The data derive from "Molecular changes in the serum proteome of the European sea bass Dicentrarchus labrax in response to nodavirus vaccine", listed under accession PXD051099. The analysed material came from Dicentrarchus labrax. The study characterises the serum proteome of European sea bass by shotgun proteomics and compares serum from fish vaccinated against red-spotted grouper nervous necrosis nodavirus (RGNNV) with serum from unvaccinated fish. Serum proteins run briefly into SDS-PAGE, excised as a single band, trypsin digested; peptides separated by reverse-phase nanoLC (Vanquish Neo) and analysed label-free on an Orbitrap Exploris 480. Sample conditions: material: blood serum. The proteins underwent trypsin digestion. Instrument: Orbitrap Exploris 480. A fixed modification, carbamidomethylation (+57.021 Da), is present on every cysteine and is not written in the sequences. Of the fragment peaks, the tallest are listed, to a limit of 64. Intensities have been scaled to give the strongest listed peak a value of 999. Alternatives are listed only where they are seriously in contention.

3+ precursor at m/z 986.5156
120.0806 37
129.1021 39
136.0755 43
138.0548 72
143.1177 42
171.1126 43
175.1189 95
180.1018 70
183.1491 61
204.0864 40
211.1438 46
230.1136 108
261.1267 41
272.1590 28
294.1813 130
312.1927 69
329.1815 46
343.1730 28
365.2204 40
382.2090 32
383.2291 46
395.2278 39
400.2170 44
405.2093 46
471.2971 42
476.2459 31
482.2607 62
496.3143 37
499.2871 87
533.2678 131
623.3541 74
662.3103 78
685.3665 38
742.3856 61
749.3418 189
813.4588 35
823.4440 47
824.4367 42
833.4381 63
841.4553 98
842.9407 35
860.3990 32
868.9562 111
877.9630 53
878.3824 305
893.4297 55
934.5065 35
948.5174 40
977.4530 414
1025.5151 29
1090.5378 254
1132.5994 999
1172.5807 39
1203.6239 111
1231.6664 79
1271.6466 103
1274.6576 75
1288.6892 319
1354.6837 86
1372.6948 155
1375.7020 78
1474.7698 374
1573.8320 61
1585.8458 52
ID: IM(ox)SLAVEHQFVTPLTALLVESEGATER (99%)
Modified residues: oxidation on M2; Calculated mass: 2956.5216 Da; Error: +1.1 ppm; Cleavages seen: 17 of 26; Source protein: Inter-alpha-trypsin inhibitor heavy chain 2 (itih2, A0A8C4NZU9); Residues: 619-645; Order taken from the database: I1-M2, S3-Q9, P13-L14, T25-E26
Fragment ions: y1 = 175.12, y3 = 405.21, y4 = 476.25, y5 = 533.27, y6 = 662.31, y7 = 749.34, y8 = 878.38, y9 = 977.45, y10 = 1090.54, y11 = 1203.62, y12 = 1274.66, y13 = 1375.70, y15 = 1585.85, b2 = 261.13, b9 = 1025.52, b10 = 1172.58, b11 = 1271.65, b12 = 1372.69, b16(2+) = 877.96, b17(2+) = 934.51, y4-17(2+) = 230.11, b7-18 = 742.39, b12-18 = 1354.68, b15-18(2+) = 833.44, b16-18(2+) = 868.96, PL-28 internal = 183.15, PL internal = 211.14, TPL-18 internal = 294.18, TPL internal = 312.19, PLTA internal = 383.23, PLTAL internal = 496.31, imm(F) = 120.08
Looks chimeric with: GITQVWGVPSPIDTVFTR (2+), giving b2 = 171.11, b3 = 272.16, b4 = 400.22, b5 = 499.29, y5 = 623.35, b6 = 685.37, b8 = 841.46, y8 = 948.52, y10 = 1132.60, y11 = 1231.67, y12 = 1288.69, y13 = 1474.77, y14 = 1573.83